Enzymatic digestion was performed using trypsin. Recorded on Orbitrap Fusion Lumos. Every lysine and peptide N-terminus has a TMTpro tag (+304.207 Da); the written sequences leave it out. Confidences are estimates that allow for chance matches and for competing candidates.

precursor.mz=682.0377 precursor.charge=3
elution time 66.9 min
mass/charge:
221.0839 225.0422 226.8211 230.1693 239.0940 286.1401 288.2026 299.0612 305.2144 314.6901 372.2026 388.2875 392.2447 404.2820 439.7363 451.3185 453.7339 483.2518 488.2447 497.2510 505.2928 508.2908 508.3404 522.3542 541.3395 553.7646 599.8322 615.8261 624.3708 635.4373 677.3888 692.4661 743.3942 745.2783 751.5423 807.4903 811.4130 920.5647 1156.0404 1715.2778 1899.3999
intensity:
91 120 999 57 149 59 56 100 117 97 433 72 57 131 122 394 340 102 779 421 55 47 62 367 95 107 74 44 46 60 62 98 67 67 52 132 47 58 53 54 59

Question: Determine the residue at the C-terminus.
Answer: Lysine, symbol K.

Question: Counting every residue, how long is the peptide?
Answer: It contains 13 residues.

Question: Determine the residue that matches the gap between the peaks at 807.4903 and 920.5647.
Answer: A gap of 113.0744 fits leucine or isoleucine (L/I), residue mass 113.0841.

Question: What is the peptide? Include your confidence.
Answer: VHSDYSMIDGLAK (0.99)

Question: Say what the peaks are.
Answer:
  451.32 y1
  522.35 y2
  635.44 y3
  692.47 y4
  807.49 y5
  920.56 y6
  404.28 b1
  541.34 b2
  314.69 b3^2+
  743.39 b4
  372.20 b4^2+
  453.73 b5^2+
  497.25 b6^2+
  488.24 b6-18^2+
  553.76 b7-18^2+
  286.14 int IDG
  305.21 whole tag

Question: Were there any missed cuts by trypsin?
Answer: The peptide contains none.

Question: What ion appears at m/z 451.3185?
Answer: m/z 451.3185 corresponds to y1, i.e. the last residue (K), charge 1+.